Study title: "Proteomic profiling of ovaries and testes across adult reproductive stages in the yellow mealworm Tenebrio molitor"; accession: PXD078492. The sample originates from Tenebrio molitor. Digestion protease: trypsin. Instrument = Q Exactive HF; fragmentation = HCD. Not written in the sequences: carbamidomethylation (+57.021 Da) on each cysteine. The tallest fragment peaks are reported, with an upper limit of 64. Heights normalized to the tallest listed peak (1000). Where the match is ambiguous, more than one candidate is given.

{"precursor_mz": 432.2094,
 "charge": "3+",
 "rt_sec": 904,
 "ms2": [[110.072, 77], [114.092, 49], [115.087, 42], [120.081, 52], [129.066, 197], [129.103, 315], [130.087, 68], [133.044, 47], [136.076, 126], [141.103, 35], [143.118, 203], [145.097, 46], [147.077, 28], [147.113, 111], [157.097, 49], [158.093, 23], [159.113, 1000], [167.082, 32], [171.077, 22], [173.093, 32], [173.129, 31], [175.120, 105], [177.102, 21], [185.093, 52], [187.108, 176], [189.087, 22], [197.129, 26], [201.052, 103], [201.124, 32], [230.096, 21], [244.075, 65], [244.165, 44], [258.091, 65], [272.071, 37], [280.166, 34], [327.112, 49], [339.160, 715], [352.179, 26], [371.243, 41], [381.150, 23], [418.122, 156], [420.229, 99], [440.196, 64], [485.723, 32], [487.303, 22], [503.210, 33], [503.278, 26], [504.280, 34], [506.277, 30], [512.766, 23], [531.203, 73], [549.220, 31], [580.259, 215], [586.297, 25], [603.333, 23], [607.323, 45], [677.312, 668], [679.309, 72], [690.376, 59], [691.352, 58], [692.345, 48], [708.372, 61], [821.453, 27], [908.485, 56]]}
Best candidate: ECPSLTTACKK (confidence 0.90)
Elemental formula: C52H91N15O19S2
Calculated mass: 1293.6057 Da
Error: +0.5 ppm
Cleavages seen: 7 of 10
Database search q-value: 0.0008
From protein: Uncharacterized protein (GEV33_005744, A0A8J6LCC4)
Position in protein: 35-45
Protein's organism: Tenebrio molitor
Precursor neutral mass: 1293.606 Da
Marked peaks: 129.10 -> y1-H2O, 130.09 -> y1-NH3, 133.04 -> imm(C(cam)), 147.11 -> y1, 272.07 -> b2-H2O, 503.28 -> y9 2+, 506.28 -> y4, 607.32 -> y5, 691.35 -> y6-NH3, 708.37 -> y6, 821.45 -> y7, 908.49 -> y8